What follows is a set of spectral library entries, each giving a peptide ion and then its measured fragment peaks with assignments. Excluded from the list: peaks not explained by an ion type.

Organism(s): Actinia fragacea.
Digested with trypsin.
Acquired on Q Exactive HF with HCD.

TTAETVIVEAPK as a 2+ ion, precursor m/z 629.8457
[102.055, 11] imm(E)
[129.102, 38] y1-H2O
[130.086, 65] y1-NH3
[145.097, 9] int TA-CO
[147.112, 23] y1
[155.081, 11] int TA-H2O
[173.091, 25] int TA
[173.128, 8] int TV-CO
[175.107, 100] a2
[185.091, 82] b2-H2O
[201.086, 25] int AE
[201.122, 13] int TV
[203.102, 68] b2
[213.159, 9] int VI
[226.154, 12] y2-H2O
[244.164, 66] y2
[256.128, 57] b3-H2O
[274.139, 12] b3
[284.122, 13] int TAE-H2O
[300.154, 8] int VEA
[302.133, 21] int TAE
[315.201, 40] y3
[342.201, 8] int IVE
[385.170, 8] b4-H2O
[401.200, 11] int AETV
[403.180, 10] b4
[444.243, 29] y4
[543.311, 48] y5
[585.283, 9] b6-H2O
[656.394, 73] y6
[755.461, 40] y7
[856.509, 70] y8
[967.538, 11] y9-H2O
[985.550, 50] y9
[1038.573, 9] y10-H2O
[1056.587, 75] y10
P(correct): 99%

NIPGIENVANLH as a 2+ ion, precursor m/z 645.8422
[102.055, 17] imm(E)
[110.071, 34] imm(H)
[155.081, 24] int PG
[156.076, 66] y1
[171.112, 9] int GI
[200.138, 100] a2
[215.138, 16] int IE-CO
[228.133, 35] b2
[243.133, 18] int IE
[268.164, 14] int IPG
[269.159, 9] y2
[397.207, 13] int PGIE
[454.238, 21] y4
[532.277, 77] y10^2+
[610.315, 9] int PGIENV
[667.348, 13] y6
[796.392, 14] y7
[908.478, 17] b9
[909.471, 10] y8
[966.493, 12] y9
[1063.547, 35] y10
P(correct): 99%